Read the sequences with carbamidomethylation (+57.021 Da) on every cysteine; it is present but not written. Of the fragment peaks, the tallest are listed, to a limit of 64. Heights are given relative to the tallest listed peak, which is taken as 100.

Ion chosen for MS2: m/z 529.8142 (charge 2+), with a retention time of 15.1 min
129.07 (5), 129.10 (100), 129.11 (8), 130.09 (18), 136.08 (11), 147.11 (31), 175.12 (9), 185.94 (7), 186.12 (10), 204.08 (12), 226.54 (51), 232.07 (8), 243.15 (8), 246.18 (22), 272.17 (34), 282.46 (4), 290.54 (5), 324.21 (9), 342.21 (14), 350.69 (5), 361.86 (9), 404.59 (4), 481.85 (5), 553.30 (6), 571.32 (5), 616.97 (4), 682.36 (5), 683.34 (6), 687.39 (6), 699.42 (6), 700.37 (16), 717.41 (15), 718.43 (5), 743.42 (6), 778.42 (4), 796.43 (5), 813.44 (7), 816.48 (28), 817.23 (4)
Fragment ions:
mz,ion
147.11,y1
246.18,y2
717.41,y7
816.48,y8
243.15,b2
342.21,b3
813.44,b8
129.10,y1-H2O
130.09,y1-NH3
324.21,b3-H2O
Leading candidate: KNVALESAVK, 90%
Modifications: none | Formula: C46H83N13O15 | Precursor neutral mass: 1057.614 Da | Order not shown by the fragments: K1-N2, A4-A8

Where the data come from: The sample under study is from Fomitopsis pinicola. The sample was digested using trypsin. The instrument was Orbitrap Exploris 480.